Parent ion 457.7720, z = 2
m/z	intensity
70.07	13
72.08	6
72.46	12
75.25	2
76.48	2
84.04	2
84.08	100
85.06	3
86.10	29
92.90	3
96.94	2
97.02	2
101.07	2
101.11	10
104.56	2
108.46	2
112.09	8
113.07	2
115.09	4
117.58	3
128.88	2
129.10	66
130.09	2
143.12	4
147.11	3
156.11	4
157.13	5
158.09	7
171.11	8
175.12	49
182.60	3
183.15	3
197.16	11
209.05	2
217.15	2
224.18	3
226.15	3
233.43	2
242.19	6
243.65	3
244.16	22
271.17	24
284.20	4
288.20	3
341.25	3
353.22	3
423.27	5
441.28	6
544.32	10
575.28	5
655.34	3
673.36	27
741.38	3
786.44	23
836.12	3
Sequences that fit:
#1 KLEQQIR: 0.99
Theoretical neutral mass: 913.5345 Da
Mass error: -5.5 ppm
Species: Nitrospira moscoviensis
Precursor neutral mass: 913.529 Da
Labelled peaks: {"84.08": "imm K-NH3", "175.12": "y1+", "86.10": "imm L/I", "673.36": "y5+", "271.17": "y2-NH3+", "786.44": "y6+", "544.32": "y4+", "101.11": "a1+", "112.09": "imm R-NH3", "158.09": "y1-NH3+", "242.19": "b2+", "353.22": "b3-H2O+", "224.18": "b2-H2O+", "288.20": "y2+", "655.34": "y5-H2O+", "84.04": "imm E-H2O", "101.07": "imm Q"}

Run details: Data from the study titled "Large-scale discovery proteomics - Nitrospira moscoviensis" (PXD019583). Organism of origin: Nitrospira moscoviensis. Conditions of this sample: run type: fraction series; strain: M-1; genome: NZ_CP011801.1; material: cells; medium: NOB mineral salts medium with nitrite; setting: membrane bioreactor, steady state; extract: soluble protein fraction, high pH reversed-phase fractionated; fraction: high pH fraction 2. Proteins were proteolysed with trypsin. MS instrument: Q Exactive.